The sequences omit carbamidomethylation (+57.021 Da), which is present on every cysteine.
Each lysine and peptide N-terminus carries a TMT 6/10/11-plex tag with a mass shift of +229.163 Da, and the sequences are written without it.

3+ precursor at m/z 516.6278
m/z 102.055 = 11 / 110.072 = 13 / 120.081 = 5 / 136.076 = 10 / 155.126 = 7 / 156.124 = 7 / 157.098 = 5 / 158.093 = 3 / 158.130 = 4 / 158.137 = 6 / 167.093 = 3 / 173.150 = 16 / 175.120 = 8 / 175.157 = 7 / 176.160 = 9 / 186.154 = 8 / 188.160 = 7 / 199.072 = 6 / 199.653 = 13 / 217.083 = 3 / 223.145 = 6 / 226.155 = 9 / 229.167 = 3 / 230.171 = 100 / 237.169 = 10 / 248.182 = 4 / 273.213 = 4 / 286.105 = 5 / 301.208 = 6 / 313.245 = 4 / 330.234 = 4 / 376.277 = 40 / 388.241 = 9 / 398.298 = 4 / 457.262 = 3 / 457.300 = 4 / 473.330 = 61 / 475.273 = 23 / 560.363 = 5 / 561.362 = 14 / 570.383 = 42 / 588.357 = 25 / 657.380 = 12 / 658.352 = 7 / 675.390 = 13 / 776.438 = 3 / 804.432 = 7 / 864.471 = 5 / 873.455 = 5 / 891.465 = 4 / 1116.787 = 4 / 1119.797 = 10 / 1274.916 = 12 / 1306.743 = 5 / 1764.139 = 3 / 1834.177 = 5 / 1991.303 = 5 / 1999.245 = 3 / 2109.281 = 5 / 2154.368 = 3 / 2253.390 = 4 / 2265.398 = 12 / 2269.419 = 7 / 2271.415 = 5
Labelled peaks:
y1 +K 376.277
y2 +P 473.330
y2(2+) 237.169
y3 +P 570.383
b1 +A 301.208
b2 +S 388.241
b3 +S 475.273
b4 +L 588.357
b5 +S 675.390
b6 +E 804.432
b7 +S 891.465
b3-H2O 457.262
b5-H2O 657.380
b7-H2O 873.455
a1 273.213
a4 560.363
a6 776.438
Imm-E 102.055
tag ion 230.171
Ranking:
1. ASSLSESSPPK: almost certain
Formula: C61[13C]8H116N14[15N]2O23; Monoisotopic mass: 1546.8608 Da; Mass error: +0.5 ppm; Bonds covered: 10 of 10; Taxon: Homo sapiens; Precursor neutral mass: 1546.862 Da

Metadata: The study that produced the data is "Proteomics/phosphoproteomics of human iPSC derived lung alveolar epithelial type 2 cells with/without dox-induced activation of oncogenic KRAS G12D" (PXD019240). The specimen is from Homo sapiens. Sample conditions: strain: iPSC line with NKX2-1 GFP and SFTPC tdTomato reporters; material: iPSC-derived alveolar epithelial type 2 cells; genotype: doxycycline-inducible KRAS G12D in AAVS1; extract: whole proteome; tmt mix: doxycycline vs vehicle. The digest was prepared with trypsin. Instrument of acquisition: Q Exactive HF-X. Where isotope peaks gave a fragment's charge, it was converted to its singly charged m/z.